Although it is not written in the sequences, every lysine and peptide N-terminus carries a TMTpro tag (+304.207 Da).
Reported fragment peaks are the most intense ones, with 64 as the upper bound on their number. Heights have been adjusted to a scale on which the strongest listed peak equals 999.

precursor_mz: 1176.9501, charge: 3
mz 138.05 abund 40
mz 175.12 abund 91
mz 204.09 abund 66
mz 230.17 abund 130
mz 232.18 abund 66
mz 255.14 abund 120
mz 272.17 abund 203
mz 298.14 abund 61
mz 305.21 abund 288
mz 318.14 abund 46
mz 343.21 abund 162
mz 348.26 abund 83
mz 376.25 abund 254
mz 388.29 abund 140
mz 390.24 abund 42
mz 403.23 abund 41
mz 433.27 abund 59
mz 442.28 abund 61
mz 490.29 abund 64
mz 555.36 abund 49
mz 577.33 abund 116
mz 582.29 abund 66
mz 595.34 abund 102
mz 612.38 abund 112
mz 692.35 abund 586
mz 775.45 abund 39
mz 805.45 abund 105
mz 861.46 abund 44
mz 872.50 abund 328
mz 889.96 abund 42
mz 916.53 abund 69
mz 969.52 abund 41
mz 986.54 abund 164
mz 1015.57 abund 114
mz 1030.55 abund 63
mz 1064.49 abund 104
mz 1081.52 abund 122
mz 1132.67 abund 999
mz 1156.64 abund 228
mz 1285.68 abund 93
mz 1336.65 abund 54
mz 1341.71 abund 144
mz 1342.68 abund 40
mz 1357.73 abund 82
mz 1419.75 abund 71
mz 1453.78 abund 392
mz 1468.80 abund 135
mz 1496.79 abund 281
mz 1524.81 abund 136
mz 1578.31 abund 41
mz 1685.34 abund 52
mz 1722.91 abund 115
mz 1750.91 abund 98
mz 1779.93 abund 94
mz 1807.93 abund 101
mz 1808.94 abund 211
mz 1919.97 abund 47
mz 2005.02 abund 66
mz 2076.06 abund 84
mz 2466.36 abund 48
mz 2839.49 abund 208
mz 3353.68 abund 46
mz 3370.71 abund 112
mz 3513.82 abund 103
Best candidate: AGGSN(deam)GGSGNKPQGPEAPAEGLNPYGLVAPR
Confidence: confident, 98%
Competing matches: none
Calculated monoisotopic mass: 3527.8254 Da
Error: +0.9 ppm
Share of listed intensity explained: 60%
From protein: Fermitin family homolog 3 (Fermt3, Q8K1B8)
Position in protein: 478-508
Neutral mass: 3527.828 Da
Identified fragments:
mz 138.05 abund 40 "unassigned"
mz 175.12 abund 91 "y1"
mz 204.09 abund 66 "unassigned"
mz 230.17 abund 130 "unassigned"
mz 232.18 abund 66 "unassigned"
mz 255.14 abund 120 "y2-NH3"
mz 272.17 abund 203 "y2"
mz 298.14 abund 61 "internal PEA"
mz 305.21 abund 288 "tag ion"
mz 318.14 abund 46 "internal PYG"
mz 343.21 abund 162 "y3"
mz 348.26 abund 83 "a1"
mz 376.25 abund 254 "b1"
mz 388.29 abund 140 "unassigned"
mz 390.24 abund 42 "unassigned"
mz 403.23 abund 41 "unassigned"
mz 433.27 abund 59 "b2"
mz 442.28 abund 61 "y4"
mz 490.29 abund 64 "b3"
mz 555.36 abund 49 "y5"
mz 577.33 abund 116 "b4"
mz 582.29 abund 66 "internal PAEGLN"
mz 595.34 abund 102 "unassigned"
mz 612.38 abund 112 "y6"
mz 692.35 abund 586 "b5"
mz 775.45 abund 39 "y7"
mz 805.45 abund 105 "unassigned"
mz 861.46 abund 44 "b13²⁺"
mz 872.50 abund 328 "y8"
mz 889.96 abund 42 "b14²⁺"
mz 916.53 abund 69 "unassigned"
mz 969.52 abund 41 "y9-NH3"
mz 986.54 abund 164 "y9"
mz 1015.57 abund 114 "unassigned"
mz 1030.55 abund 63 "unassigned"
mz 1064.49 abund 104 "b10"
mz 1081.52 abund 122 "unassigned"
mz 1132.67 abund 999 "unassigned"
mz 1156.64 abund 228 "y11"
mz 1285.68 abund 93 "y12"
mz 1336.65 abund 54 "unassigned"
mz 1341.71 abund 144 "unassigned"
mz 1342.68 abund 40 "unassigned"
mz 1357.73 abund 82 "unassigned"
mz 1419.75 abund 71 "unassigned"
mz 1453.78 abund 392 "y14"
mz 1468.80 abund 135 "a11"
mz 1496.79 abund 281 "b11"
mz 1524.81 abund 136 "y15"
mz 1578.31 abund 41 "unassigned"
mz 1685.34 abund 52 "unassigned"
mz 1722.91 abund 115 "unassigned"
mz 1750.91 abund 98 "y17"
mz 1779.93 abund 94 "unassigned"
mz 1807.93 abund 101 "y18"
mz 1808.94 abund 211 "y18 isotope"
mz 1919.97 abund 47 "unassigned"
mz 2005.02 abund 66 "b16"
mz 2076.06 abund 84 "b17"
mz 2466.36 abund 48 "unassigned"
mz 2839.49 abund 208 "unassigned"
mz 3353.68 abund 46 "unassigned"
mz 3370.71 abund 112 "unassigned"
mz 3513.82 abund 103 "unassigned"

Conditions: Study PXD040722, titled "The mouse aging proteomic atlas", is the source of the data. Source organism: Mus musculus. Experimental condition: strain: C57BL/6J; genotype: wild type; mixed in run: ages 6, 15, 24 and 30 months. enzyme=trypsin. Acquired on Orbitrap Fusion Lumos.